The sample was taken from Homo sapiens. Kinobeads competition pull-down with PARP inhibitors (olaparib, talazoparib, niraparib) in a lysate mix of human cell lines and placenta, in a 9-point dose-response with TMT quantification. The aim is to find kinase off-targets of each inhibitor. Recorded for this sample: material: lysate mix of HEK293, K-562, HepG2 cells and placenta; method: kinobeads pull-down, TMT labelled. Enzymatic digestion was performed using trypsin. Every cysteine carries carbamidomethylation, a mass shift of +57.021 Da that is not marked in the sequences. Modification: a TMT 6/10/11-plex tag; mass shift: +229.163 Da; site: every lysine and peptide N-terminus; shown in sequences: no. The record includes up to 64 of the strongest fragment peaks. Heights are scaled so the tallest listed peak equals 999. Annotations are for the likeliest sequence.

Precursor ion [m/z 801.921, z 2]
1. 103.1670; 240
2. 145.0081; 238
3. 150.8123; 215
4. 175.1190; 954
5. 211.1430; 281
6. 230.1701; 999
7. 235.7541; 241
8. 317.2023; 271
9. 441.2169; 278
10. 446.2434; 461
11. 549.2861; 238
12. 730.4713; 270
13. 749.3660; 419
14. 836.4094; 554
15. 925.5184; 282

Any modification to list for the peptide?
No reportable modification.

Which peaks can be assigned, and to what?
175.1190 (y1) | 211.1430 (int PL) | 230.1701 (cleaved tag) | 317.2023 (b1) | 441.2169 (y4-NH3) | 446.2434 (b2) | 549.2861 (a3) | 749.3660 (b5) | 836.4094 (b6) | 925.5184 (y9)

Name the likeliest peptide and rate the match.
SEMTASPLVGPER
Conf.: confident, 99%
Runners-up: n/a

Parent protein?
Serine/threonine-protein kinase MARK1 (MARK1, Q9P0L2), residues 470 to 482.

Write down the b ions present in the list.
b1, b2, b5 and b6.